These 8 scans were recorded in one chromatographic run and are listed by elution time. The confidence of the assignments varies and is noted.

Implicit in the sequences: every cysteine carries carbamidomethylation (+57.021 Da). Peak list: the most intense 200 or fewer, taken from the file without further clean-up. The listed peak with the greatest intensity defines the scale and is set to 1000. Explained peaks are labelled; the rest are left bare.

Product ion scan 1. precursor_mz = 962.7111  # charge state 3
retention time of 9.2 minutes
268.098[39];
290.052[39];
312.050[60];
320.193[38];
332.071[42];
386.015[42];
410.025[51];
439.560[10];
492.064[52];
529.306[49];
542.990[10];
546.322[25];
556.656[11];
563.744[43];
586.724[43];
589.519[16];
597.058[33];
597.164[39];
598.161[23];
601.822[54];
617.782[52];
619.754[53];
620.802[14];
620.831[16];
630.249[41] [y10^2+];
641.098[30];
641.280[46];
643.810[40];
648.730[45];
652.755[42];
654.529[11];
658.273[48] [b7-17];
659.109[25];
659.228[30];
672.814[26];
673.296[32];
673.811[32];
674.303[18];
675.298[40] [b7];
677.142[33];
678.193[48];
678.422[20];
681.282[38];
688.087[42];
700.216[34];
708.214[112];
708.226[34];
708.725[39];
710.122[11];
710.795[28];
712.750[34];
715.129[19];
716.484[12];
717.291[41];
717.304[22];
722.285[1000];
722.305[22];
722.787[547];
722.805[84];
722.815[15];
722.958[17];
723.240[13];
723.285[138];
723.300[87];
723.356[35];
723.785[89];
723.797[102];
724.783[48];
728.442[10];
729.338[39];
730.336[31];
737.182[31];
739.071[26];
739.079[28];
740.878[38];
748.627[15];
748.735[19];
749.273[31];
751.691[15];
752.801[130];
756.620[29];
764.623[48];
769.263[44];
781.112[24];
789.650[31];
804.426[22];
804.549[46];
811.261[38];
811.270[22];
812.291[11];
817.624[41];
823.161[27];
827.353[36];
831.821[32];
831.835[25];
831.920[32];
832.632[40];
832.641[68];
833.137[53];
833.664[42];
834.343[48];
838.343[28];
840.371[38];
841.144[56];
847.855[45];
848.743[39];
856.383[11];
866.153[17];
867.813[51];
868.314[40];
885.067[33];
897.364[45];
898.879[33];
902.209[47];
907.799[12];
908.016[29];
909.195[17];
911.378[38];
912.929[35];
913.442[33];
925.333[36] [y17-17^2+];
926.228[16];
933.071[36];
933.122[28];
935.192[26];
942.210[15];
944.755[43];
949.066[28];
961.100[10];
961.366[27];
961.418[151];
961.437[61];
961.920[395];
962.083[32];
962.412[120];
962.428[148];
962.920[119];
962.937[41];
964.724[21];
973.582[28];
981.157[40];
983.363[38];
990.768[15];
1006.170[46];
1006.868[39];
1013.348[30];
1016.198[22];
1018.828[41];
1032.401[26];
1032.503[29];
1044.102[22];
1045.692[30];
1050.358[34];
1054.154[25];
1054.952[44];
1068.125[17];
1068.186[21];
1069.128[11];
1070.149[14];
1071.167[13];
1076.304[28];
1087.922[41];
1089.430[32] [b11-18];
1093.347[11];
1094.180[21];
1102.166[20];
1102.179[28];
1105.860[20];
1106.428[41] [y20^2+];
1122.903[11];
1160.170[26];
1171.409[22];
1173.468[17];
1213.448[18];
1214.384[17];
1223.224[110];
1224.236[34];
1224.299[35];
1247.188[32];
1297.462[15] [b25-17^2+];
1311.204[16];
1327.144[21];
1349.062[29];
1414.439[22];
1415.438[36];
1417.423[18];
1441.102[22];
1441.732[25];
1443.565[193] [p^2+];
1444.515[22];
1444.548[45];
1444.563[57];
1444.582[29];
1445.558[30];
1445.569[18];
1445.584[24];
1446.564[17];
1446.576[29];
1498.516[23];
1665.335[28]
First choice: GAESSRSSEESSSDSGSS[Phospho]DSEEERATR
Confidence: speculative, 15%
Other candidates: GAESSRSSEESSSDSGSSDS[Phospho]EEERATR [speculative, 10%]; GAESSRSSEESSSDSGSSDSEEERAT[Phospho]R [speculative, 10%]; GAESSRSSEESSS[Phospho]DSGSSDSEEERATR [speculative, 5%]
The doubt is over which residue is modified.

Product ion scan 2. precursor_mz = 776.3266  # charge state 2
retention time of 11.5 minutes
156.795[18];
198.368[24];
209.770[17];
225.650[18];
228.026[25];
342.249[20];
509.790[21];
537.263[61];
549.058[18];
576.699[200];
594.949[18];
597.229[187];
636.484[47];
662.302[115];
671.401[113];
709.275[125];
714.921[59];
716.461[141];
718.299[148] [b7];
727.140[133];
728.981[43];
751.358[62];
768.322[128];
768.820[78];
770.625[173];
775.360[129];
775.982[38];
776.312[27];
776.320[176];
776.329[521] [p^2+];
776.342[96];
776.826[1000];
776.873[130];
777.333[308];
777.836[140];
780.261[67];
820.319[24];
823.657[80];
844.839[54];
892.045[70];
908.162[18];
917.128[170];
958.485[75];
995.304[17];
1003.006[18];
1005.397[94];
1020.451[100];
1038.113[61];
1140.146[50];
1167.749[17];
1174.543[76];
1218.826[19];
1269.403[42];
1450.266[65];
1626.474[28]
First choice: LCCLGGGCGGGGGGGQK
Confidence: tentative, 45%
Other candidates: n/a

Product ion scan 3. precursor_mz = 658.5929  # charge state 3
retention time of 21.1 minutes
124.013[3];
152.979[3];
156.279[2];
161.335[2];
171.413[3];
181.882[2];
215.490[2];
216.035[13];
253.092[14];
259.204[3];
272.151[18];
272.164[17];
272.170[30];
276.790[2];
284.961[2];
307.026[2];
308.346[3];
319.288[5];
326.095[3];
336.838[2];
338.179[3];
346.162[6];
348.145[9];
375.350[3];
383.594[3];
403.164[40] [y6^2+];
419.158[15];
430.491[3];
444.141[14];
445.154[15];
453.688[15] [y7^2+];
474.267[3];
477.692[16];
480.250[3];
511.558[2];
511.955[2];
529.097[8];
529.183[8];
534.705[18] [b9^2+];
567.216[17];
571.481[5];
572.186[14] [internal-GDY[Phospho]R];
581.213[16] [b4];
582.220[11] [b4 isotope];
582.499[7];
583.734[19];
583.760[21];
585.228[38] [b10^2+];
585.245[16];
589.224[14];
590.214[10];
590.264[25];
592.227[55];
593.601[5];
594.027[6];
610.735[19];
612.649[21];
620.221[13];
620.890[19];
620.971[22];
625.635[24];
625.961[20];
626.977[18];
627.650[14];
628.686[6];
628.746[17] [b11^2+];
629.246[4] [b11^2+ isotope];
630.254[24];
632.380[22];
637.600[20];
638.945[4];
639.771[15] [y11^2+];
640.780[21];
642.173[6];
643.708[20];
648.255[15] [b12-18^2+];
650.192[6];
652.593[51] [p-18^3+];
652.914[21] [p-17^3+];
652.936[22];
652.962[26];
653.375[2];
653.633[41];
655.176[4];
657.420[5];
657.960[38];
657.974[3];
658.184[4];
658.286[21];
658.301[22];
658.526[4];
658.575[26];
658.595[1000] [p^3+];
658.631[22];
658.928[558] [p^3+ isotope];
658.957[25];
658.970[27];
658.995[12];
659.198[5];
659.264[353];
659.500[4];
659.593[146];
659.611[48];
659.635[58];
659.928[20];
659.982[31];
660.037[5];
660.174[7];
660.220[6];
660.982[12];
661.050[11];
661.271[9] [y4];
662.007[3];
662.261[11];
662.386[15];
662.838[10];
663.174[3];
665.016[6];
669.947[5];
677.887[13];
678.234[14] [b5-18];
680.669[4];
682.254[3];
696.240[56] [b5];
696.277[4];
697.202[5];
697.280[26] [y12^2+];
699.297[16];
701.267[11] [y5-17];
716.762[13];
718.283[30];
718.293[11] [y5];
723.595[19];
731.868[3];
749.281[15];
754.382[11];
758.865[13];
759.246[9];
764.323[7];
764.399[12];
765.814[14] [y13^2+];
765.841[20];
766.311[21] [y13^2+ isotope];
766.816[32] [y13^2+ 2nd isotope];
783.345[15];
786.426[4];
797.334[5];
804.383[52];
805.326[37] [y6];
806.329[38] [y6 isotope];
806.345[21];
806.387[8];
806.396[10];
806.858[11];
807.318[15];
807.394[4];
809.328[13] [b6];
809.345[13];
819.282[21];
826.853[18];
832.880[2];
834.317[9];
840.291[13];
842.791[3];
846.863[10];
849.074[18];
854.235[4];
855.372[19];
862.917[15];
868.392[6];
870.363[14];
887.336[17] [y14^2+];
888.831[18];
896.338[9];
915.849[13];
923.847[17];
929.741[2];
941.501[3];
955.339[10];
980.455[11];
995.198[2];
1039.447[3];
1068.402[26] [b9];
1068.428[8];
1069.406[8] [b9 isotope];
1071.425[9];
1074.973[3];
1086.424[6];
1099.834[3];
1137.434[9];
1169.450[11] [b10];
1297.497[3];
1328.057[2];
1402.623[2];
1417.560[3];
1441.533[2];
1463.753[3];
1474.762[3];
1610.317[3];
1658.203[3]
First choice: SLY[Phospho]HDISGDTSGDY[Phospho]RK
Confidence: firm, 99%
Other candidates: n/a
Mods: phosphorylation on Y3 and phosphorylation on Y14; Mass error: -1.8 ppm; Protein's organism: Homo sapiens

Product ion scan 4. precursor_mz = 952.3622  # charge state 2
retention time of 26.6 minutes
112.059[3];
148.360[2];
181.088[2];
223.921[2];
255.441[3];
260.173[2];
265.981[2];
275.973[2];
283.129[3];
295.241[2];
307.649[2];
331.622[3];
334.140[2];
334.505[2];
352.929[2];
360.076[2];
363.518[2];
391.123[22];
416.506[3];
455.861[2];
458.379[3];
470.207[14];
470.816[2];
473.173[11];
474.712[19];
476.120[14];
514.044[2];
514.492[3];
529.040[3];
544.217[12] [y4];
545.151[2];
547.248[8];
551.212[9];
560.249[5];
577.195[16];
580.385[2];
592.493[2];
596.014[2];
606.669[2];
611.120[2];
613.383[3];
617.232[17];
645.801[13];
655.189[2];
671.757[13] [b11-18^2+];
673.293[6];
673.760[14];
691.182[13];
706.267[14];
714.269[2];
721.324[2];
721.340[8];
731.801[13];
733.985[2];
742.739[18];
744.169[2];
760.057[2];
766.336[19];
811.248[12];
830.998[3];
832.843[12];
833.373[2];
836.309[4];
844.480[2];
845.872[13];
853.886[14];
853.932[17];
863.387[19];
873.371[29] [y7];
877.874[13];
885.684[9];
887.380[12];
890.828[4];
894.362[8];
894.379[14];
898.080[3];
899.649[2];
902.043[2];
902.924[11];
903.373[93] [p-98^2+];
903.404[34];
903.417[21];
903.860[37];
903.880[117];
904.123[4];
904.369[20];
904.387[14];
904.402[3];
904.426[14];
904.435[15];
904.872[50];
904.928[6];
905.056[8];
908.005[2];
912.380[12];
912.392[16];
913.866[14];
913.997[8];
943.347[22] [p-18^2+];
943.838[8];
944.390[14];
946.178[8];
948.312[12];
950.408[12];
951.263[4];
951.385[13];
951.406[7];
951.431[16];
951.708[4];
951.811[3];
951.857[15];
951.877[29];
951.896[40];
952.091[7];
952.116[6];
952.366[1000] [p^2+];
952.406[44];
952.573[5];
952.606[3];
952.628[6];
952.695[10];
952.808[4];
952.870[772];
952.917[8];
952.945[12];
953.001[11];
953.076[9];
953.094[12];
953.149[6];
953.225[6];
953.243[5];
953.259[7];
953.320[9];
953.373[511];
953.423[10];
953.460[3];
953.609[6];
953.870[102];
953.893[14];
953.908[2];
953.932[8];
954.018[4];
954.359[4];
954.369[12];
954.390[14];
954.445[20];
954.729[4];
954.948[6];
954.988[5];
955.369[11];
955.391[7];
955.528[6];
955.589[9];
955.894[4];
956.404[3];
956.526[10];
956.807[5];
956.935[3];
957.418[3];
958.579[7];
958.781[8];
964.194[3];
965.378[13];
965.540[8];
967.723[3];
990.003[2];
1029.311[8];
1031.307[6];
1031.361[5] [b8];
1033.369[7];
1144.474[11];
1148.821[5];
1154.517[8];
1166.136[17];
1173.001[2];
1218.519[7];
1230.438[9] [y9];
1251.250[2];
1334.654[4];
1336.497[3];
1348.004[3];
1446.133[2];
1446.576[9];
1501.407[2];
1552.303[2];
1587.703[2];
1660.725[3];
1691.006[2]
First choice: GREDESY[Phospho]NISEVMS[Phospho]K
Confidence: speculative, 30%
Other candidates: GREDES[Phospho]YNISEVMS[Phospho]K [speculative, 20%]; GREDESY[Phospho]NIS[Phospho]EVMSK [speculative, 5%]
The doubt is over which residue is modified.

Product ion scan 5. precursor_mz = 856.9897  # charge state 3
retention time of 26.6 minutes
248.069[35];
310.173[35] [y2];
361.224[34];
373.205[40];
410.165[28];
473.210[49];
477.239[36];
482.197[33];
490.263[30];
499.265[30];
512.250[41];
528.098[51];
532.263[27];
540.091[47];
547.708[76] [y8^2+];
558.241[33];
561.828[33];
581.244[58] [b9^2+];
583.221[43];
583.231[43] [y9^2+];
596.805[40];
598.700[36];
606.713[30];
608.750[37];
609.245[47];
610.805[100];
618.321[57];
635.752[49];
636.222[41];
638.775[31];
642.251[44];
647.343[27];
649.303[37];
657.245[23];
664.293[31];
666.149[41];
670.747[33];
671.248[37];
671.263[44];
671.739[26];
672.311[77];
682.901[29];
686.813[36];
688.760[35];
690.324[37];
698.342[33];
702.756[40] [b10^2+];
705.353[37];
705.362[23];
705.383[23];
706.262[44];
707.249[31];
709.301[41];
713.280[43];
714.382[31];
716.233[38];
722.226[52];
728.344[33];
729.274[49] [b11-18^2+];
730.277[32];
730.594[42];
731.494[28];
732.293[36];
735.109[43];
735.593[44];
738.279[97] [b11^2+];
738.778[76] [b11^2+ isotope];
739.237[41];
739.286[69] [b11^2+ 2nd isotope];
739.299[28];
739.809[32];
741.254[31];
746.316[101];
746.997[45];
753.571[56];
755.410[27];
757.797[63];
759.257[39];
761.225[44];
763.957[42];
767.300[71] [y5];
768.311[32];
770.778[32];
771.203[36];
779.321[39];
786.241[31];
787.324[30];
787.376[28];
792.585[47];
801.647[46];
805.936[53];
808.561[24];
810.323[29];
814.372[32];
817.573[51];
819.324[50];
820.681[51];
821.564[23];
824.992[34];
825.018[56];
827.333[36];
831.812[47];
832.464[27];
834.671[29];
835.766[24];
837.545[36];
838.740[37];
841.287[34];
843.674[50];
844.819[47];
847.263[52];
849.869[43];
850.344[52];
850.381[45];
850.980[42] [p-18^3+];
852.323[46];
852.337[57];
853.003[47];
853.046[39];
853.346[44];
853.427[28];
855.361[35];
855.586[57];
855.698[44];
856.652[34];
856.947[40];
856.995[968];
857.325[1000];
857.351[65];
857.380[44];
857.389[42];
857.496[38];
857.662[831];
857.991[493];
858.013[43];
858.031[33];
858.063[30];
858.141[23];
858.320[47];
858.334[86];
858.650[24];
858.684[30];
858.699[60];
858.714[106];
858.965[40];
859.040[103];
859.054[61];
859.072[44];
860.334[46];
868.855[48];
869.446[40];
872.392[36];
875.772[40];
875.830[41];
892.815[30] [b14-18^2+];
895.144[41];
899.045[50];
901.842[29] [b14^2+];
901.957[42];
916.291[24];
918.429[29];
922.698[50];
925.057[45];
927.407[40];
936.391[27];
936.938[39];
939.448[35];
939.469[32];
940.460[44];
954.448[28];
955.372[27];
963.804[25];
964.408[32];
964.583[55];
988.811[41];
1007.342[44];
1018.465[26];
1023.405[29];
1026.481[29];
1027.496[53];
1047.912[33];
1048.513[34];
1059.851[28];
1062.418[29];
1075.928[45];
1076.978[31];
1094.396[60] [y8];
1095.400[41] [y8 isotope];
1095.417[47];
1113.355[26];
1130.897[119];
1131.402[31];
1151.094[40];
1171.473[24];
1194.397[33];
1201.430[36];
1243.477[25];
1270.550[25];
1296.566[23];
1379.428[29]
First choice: KRDQEEEMDY[Phospho]APDDVY[Phospho]DYK
Confidence: speculative, 30%
Other candidates: KRDQEEEMDY[Phospho]APDDVYDY[Phospho]K [speculative, 25%]
The doubt is over which residue is modified.

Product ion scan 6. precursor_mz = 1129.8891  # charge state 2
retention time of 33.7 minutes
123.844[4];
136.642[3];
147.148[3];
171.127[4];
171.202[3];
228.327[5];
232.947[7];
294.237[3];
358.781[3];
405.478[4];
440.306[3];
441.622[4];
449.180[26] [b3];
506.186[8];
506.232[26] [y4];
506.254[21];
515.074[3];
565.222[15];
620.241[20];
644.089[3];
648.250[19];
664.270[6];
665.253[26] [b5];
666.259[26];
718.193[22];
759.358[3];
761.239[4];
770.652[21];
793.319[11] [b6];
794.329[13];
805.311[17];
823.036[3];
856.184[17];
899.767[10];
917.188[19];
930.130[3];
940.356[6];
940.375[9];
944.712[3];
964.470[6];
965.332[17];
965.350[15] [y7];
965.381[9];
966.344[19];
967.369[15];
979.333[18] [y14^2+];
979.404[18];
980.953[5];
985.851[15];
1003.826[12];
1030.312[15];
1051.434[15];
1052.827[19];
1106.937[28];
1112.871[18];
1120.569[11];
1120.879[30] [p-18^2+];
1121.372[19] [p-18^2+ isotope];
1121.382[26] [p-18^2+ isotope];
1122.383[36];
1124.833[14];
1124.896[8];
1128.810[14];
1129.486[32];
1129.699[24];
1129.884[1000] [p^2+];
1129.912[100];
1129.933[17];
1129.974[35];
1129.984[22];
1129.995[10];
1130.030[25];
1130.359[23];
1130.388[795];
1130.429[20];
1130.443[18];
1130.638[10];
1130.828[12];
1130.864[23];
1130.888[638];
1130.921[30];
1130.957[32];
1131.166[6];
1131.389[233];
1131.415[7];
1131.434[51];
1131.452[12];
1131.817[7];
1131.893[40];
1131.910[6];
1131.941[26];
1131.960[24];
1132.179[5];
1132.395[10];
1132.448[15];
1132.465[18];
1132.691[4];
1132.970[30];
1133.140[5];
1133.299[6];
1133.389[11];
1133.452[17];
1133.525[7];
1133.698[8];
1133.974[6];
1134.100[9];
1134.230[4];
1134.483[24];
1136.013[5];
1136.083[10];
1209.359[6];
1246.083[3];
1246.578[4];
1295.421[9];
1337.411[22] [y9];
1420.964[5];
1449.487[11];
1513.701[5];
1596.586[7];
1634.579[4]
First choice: WDFDTQEEY[Phospho]SEY[Phospho]MNNK
Confidence: good, 85%
Other candidates: n/a
Mods: phosphorylation on Y9 and phosphorylation on Y12; Mass error: +2.1 ppm; Protein's organism: Homo sapiens

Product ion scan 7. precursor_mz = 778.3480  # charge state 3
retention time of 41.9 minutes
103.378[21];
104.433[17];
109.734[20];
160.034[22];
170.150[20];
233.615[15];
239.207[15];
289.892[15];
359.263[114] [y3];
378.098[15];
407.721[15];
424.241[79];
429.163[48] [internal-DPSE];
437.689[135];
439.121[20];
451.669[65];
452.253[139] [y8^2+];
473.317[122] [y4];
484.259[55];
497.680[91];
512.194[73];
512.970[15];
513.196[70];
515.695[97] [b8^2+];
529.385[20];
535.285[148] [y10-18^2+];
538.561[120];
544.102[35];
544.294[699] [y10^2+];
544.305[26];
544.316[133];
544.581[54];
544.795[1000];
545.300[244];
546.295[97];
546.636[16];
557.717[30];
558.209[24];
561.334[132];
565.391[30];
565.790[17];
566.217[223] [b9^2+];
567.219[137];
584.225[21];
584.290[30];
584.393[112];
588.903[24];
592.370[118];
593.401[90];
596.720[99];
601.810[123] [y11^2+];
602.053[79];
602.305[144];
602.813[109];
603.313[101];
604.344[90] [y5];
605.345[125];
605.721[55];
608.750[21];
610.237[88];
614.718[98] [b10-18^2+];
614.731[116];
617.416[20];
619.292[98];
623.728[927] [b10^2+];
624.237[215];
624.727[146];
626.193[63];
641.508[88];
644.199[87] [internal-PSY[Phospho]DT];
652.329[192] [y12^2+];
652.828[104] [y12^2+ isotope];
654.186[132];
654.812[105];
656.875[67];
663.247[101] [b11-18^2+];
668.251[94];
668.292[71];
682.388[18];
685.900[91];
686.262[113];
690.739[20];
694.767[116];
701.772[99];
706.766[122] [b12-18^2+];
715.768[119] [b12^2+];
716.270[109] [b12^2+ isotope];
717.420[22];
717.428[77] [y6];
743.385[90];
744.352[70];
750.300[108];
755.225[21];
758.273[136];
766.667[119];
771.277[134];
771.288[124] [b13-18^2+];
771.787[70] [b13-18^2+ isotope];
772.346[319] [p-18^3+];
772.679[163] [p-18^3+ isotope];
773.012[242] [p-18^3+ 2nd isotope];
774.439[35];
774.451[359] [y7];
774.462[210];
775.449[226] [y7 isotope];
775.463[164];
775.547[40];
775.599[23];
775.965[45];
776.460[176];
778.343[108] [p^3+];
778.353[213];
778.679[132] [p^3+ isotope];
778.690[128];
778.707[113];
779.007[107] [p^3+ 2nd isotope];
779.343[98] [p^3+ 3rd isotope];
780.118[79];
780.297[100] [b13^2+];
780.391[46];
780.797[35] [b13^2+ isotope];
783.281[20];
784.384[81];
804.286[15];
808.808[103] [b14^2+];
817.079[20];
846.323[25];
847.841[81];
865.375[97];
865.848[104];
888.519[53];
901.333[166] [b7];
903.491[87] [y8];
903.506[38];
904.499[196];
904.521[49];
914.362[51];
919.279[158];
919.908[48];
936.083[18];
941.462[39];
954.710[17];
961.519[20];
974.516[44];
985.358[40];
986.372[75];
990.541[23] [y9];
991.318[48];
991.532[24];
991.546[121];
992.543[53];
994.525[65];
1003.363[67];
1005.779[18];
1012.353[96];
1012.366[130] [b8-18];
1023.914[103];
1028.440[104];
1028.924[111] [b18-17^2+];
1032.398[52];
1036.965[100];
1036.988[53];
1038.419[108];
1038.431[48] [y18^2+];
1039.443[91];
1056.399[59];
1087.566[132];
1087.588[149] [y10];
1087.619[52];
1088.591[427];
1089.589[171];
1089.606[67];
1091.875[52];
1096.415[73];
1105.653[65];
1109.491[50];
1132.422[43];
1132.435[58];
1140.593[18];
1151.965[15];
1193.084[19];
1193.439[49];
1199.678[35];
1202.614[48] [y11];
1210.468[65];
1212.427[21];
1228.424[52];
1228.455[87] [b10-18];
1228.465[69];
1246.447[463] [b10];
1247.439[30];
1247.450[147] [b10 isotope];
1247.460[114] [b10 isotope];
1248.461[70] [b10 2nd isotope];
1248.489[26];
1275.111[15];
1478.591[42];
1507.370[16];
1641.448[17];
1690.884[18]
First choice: EKPSY[Phospho]DTETDPSEGLMNVLK
Confidence: firm, 99%
Other candidates: n/a
Mods: phosphorylation on Y5; Mass error: +1.7 ppm; Protein's organism: Homo sapiens

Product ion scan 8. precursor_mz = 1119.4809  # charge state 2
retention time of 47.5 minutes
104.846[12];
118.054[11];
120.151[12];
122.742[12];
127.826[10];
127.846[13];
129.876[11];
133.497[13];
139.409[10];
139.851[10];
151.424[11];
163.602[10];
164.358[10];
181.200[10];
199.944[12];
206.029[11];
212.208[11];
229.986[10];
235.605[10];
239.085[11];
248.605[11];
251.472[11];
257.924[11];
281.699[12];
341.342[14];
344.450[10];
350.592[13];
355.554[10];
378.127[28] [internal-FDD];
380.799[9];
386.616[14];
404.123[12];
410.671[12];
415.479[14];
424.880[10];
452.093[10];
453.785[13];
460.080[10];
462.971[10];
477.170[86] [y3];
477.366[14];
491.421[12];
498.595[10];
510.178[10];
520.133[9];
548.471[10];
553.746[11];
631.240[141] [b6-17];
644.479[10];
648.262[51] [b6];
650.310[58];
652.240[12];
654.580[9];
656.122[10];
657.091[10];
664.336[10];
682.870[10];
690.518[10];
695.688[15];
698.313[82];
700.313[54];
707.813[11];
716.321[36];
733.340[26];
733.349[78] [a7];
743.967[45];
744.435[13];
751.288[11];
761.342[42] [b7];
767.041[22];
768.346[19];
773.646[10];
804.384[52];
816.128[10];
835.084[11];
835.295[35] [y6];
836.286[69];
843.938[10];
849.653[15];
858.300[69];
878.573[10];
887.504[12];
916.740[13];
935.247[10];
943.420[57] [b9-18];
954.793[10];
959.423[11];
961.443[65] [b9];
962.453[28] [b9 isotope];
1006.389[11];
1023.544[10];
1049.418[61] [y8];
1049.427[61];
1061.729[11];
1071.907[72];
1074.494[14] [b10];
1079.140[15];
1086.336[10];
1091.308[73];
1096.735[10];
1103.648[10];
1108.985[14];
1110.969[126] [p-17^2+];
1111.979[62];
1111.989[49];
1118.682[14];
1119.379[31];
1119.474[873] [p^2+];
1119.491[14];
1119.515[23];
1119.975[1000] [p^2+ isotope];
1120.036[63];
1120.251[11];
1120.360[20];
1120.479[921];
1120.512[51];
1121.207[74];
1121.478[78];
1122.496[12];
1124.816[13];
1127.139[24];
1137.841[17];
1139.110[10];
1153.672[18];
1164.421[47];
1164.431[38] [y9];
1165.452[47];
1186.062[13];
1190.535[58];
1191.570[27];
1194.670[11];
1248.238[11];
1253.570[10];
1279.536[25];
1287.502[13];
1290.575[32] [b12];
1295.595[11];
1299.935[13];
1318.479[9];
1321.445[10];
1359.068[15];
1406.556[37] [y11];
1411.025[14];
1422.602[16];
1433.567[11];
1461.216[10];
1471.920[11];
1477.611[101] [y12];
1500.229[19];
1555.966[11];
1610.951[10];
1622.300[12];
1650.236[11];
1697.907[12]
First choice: QAFDDAIAELDTLNEDSY[Phospho]K
Confidence: firm, 99%
Other candidates: n/a
Mods: phosphorylation on Y18; Mass error: +2.7 ppm; Protein's organism: Homo sapiens

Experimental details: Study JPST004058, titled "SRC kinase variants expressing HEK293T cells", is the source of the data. Sample: Homo sapiens. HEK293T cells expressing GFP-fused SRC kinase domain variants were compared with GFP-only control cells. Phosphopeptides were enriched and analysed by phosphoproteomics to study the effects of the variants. Experimental condition: strain: HEK293T; material: cell lysate; extract: TiO2 phosphopeptide enrichment. Digest: trypsin.